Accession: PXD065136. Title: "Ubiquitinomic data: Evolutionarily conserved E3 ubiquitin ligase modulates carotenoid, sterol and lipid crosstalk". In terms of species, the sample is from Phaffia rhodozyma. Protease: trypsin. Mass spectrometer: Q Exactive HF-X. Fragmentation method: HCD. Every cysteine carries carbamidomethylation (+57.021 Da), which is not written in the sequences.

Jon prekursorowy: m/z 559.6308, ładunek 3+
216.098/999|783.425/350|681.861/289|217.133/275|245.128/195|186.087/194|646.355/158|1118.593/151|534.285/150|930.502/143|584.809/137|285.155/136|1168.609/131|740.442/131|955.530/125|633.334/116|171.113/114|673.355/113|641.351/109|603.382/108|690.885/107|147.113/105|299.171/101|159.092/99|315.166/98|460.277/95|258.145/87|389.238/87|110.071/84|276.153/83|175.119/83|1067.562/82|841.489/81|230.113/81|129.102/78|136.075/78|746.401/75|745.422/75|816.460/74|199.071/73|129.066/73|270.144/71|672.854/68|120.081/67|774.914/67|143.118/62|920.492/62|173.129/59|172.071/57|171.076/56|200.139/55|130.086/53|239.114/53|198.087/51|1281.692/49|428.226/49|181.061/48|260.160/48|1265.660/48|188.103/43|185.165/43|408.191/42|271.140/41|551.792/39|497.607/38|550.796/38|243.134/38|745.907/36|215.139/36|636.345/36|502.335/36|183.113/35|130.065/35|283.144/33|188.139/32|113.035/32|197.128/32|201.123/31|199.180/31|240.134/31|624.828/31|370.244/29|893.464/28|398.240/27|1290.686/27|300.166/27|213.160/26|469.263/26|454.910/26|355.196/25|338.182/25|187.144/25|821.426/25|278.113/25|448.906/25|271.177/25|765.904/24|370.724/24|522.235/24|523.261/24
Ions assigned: imm H 110.071, imm F 120.081, imm Y 136.075, y1 175.119, a2 188.103, b2-H2O 198.087, b2-NH3 199.071, b2 216.098, b3 315.166, y6++ 370.724, internal PFY 408.191, y11+++ 454.910, y8-H2O++ 469.263, y4 502.335, internal PFYN 522.235, y9-H2O++ 550.796, y5 603.382, y10++ 633.334, y11-H2O++ 672.854, y11-NH3++ 673.355, y11++ 681.861, y6 740.442, y7 841.489, y8 955.530, y9 1118.593, y10 1265.660
Peptide: TNVPFYNTHTLLTR (99%)
Mods: none | Molecular formula: C76H117N21O22 | Mass error: +1.4 ppm | Backbone bonds with an ion: 10 of 13 | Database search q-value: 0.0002 | Neutral mass: 1675.871 Da